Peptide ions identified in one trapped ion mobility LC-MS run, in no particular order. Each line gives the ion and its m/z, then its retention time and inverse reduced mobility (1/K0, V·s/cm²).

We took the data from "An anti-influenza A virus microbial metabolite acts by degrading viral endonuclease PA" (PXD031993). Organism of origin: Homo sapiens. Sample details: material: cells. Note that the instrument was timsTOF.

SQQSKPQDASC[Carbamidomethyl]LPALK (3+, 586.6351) RT 25.4 min; 1/K0 = 0.828
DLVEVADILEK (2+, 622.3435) RT 75.5 min; 1/K0 = 0.931
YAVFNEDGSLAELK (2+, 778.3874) RT 57.3 min; 1/K0 = 1.042
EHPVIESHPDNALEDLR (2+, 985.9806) RT 35.0 min; 1/K0 = 1.180
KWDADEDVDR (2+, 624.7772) RT 14.1 min; 1/K0 = 0.923
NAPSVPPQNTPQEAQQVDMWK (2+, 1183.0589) RT 46.9 min; 1/K0 = 1.247
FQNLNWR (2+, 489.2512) RT 37.0 min; 1/K0 = 0.854
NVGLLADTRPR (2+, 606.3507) RT 26.7 min; 1/K0 = 0.977
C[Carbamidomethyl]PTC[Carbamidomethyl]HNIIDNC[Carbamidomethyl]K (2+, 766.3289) RT 12.6 min; 1/K0 = 1.038
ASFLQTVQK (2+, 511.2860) RT 33.7 min; 1/K0 = 0.845
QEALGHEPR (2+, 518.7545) RT 18.1 min; 1/K0 = 0.861
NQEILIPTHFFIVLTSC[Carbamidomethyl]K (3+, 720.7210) RT 84.1 min; 1/K0 = 0.972
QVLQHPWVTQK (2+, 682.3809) RT 26.1 min; 1/K0 = 0.972
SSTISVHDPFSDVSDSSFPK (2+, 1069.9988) RT 57.0 min; 1/K0 = 1.203
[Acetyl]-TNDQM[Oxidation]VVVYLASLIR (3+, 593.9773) RT 78.2 min; 1/K0 = 0.867
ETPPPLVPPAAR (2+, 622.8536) RT 39.1 min; 1/K0 = 0.912
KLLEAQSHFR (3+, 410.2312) RT 14.2 min; 1/K0 = 0.760
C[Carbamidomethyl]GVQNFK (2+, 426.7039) RT 12.4 min; 1/K0 = 0.795
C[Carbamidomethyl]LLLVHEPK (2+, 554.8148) RT 32.4 min; 1/K0 = 0.932
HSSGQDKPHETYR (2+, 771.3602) RT 6.4 min; 1/K0 = 1.025
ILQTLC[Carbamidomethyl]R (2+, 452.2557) RT 23.4 min; 1/K0 = 0.822
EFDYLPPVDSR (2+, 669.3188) RT 53.9 min; 1/K0 = 0.959
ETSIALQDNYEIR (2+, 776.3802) RT 44.3 min; 1/K0 = 1.049
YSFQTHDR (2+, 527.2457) RT 11.3 min; 1/K0 = 0.880
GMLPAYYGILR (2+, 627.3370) RT 68.4 min; 1/K0 = 0.946
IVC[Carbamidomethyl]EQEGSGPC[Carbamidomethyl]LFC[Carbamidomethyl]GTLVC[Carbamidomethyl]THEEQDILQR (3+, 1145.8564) RT 65.8 min; 1/K0 = 1.109
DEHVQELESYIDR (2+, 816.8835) RT 49.3 min; 1/K0 = 1.055